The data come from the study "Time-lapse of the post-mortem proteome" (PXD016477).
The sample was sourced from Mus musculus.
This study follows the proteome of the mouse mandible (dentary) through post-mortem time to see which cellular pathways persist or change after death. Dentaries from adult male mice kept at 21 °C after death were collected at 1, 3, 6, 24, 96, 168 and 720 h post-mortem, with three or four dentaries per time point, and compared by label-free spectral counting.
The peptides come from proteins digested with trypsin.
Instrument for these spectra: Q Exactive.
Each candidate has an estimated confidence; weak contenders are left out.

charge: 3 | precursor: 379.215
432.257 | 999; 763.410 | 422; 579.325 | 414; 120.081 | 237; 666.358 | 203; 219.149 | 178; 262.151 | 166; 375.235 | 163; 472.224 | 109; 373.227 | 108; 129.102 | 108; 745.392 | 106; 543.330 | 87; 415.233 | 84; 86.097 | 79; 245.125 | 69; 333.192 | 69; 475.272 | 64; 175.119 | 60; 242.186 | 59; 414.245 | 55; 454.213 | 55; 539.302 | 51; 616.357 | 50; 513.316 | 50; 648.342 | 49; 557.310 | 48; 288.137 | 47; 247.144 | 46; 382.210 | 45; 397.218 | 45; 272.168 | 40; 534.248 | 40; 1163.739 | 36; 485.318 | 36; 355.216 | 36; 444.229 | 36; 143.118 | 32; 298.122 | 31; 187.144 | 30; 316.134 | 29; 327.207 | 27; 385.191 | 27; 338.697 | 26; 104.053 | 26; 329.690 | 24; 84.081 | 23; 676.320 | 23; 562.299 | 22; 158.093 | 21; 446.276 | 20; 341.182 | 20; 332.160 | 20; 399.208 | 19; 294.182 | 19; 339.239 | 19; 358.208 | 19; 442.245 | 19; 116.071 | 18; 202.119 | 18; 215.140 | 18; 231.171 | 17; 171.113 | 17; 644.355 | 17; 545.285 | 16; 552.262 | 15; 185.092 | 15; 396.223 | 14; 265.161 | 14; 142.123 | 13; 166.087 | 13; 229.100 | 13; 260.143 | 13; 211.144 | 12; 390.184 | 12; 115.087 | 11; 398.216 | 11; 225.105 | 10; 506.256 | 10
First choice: LKMPSFGLSR
Estimated probability: 99%
Alternative assignments: none in contention
Mods: none
Calculated monoisotopic mass: 1134.6219 Da
Matched intensity: 71%
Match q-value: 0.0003
Protein: Periaxin (Prx, O55103)
Species: Mus musculus
Marked peaks:
| m/z | ion |
|---|---|
| 84.081 | Imm-K-NH3 |
| 86.097 | Imm-L/I |
| 104.053 | Imm-M |
| 120.081 | Imm-F |
| 143.118 | internal-GL-CO |
| 158.093 | y1-NH3 |
| 171.113 | internal-GL |
| 175.119 | y1 |
| 185.092 | internal-PS |
| 229.100 | internal-MP |
| 242.186 | b2 |
| 245.125 | y2-NH3 |
| 260.143 | internal-KM |
| 262.151 | y2 |
| 298.122 | internal-MPS-H2O |
| 316.134 | internal-MPS |
| 332.160 | internal-PSF |
| 355.216 | b3-H2O |
| 358.208 | y3-NH3 |
| 373.227 | b3 |
| 375.235 | y3 |
| 382.210 | y7++ |
| 414.245 | y4-H2O |
| 415.233 | y4-NH3 |
| 432.257 | y4 |
| 444.229 | internal-KMPS |
| 539.302 | b5-H2O |
| 557.310 | b5 |
| 562.299 | y5-NH3 |
| 579.325 | y5 |
| 648.342 | y6-H2O |
| 666.358 | y6 |
| 745.392 | y7-H2O |
| 763.410 | y7 |